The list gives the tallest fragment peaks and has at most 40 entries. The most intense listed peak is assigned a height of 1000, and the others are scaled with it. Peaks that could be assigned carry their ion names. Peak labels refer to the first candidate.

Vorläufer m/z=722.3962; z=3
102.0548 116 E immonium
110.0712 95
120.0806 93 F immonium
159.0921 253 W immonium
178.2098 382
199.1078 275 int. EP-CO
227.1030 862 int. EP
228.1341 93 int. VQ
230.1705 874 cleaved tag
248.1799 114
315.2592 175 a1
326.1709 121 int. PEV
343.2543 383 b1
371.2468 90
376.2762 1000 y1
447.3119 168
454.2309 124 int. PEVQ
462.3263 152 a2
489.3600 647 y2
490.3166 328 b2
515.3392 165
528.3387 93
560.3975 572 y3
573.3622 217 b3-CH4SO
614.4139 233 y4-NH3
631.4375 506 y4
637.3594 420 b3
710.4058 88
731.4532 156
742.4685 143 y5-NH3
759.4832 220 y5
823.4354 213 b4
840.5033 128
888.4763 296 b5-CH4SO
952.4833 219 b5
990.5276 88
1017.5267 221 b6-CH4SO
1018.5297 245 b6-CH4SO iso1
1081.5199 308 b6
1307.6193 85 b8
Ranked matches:
* [TMT6plex]-LFM[Oxidation]WEEPEVQAALK[TMT6plex] | 99%
Modifications: a TMT 6/10/11-plex tag on the N-terminus, oxidation on M3 and a TMT 6/10/11-plex tag on K14 | Calculated mass: 2164.1644 Da | Share of listed intensity explained: 86% | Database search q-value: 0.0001 | Protein: C->U-editing enzyme APOBEC-2 (Apobec2, Q9WV35) | Location: 154-167 | Precursor neutral mass: 2164.167 Da

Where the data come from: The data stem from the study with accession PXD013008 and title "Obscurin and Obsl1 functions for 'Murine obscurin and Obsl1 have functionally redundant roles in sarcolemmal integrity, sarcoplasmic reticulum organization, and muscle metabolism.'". Taxonomy: Mus musculus. Sample details: run type: fraction series; material: soleus muscle. Protein digestion was performed with trypsin. MS2 spectra: HCD, acquired on LTQ Orbitrap Elite.